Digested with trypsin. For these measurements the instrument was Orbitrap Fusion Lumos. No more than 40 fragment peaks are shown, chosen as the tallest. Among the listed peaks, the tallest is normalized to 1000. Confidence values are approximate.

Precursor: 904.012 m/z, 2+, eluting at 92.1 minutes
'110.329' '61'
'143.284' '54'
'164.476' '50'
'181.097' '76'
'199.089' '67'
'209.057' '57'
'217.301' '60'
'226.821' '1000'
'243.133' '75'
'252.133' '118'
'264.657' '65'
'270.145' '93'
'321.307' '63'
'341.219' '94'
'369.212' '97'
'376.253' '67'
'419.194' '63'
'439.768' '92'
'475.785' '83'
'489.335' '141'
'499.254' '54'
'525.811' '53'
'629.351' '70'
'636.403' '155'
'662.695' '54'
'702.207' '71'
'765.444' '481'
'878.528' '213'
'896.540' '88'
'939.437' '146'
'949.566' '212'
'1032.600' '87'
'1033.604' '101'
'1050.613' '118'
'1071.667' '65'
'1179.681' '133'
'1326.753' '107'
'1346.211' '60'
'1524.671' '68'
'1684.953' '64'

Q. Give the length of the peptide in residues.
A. It has 14 residues.

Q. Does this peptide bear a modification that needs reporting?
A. Yes. On the peptide: a TMTpro tag on the N-terminus.

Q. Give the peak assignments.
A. 629.35 [y6]; 376.25 [b1]; 489.34 [b2]; 636.40 [b3]; 765.44 [b4]; 878.53 [b5]; 949.57 [b6]; 1050.61 [b7]; 243.13 [y2-H2O]; 1032.60 [b7-H2O]; 252.13 [int PTA-H2O]; 270.15 [int PTA]; 369.21 [int PTAV]; 1033.60 [b7-H2O isotope]

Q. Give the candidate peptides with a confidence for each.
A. [TMTpro]-ALFELATQPTAVEL 0.99

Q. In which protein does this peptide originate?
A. Uncharacterized protein (Bd2456, Q6MKE2), residues 169 to 182.